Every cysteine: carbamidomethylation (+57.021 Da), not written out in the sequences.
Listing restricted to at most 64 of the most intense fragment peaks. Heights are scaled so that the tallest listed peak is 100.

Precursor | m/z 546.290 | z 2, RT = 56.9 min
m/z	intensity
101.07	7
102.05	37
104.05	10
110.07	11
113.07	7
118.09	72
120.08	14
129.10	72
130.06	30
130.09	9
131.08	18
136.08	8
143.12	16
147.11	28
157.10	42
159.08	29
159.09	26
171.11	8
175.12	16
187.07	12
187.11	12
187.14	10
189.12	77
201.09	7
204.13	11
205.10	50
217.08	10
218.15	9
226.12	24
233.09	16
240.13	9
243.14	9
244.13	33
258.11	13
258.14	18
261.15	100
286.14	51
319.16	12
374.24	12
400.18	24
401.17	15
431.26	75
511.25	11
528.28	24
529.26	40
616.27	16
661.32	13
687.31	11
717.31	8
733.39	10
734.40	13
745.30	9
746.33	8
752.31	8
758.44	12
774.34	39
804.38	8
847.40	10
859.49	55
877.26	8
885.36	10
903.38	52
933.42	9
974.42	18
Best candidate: TMTNAELIAK, 90%
Modified residues: none | Molecular formula: C46H82N12O16S | Theoretical neutral mass: 1090.5692 Da | Matched intensity: 20% | Bond coverage: 4 of 9 | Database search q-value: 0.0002 | Measured neutral mass: 1090.565 Da | Order taken from the database: T1-M2, N4-I8
Peaks accounted for: 102.05: immonium E, 104.05: immonium M, 129.10: y1-18, 130.09: y1-17, 147.11: y1, 205.10: a2, 218.15: y2, 233.09: b2, 758.44: y7, 859.49: y8
Probably co-isolated: ASEKDGWEAV (2+), giving 118.09: y1, 159.08: b2, 189.12: y2, 774.34: b7, 804.38: y7, 903.38: b8, 974.42: b9

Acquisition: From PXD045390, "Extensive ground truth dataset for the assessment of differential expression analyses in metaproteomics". The peptides come from proteins digested with trypsin. Note that the data were acquired on Orbitrap Exploris 480 with HCD fragmentation.